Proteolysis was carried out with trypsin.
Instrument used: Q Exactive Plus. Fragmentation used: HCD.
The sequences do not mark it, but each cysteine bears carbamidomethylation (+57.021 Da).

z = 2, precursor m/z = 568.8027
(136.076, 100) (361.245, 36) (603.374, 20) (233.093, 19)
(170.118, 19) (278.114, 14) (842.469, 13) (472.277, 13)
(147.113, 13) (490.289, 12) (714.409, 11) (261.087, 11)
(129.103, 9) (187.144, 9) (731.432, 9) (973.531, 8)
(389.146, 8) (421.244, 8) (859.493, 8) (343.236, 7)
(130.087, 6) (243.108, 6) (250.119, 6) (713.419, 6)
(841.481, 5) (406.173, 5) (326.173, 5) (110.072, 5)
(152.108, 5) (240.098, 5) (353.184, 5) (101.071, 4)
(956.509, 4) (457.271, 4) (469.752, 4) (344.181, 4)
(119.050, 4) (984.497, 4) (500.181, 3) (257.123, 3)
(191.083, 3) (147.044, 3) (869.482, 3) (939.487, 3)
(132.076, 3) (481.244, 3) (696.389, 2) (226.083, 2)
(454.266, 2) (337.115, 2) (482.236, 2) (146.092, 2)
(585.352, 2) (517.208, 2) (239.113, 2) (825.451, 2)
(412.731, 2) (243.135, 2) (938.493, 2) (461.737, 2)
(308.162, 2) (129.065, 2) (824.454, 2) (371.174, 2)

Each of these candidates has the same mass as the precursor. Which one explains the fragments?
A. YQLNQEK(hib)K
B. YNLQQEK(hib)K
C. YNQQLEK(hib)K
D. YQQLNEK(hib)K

Choice C, YNQQLEK(hib)K. b and y ions with a match: 4 for A, 6 for B, 9 for C and 4 for D.

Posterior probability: 90%
Peak labels: 147.113 is y1 +K, 361.245 is y2 +K(hib), 490.289 is y3 +E, 603.374 is y4 +L, 731.432 is y5 +Q, 859.493 is y6 +Q, 973.531 is y7 +N, 278.114 is b2 +YN, 406.173 is b3 +Q, 129.103 is y1-H2O, 130.087 is y1-NH3, 343.236 is y2-H2O, 472.277 is y3-H2O, 713.419 is y5-H2O, 714.409 is y5-NH3, 841.481 is y6-H2O, 842.469 is y6-NH3, 421.244 is y6-H2O^2, 956.509 is y7-NH3, 261.087 is b2-NH3, 389.146 is b3-NH3, 517.208 is b4-NH3, 250.119 is a2, 243.108 is internal-NQ, 243.135 is internal-LE, 257.123 is internal-QQ, 326.173 is internal-EK(hib)-H2O, 344.181 is internal-EK(hib), 101.071 is Imm-Q, 136.076 is Imm-Y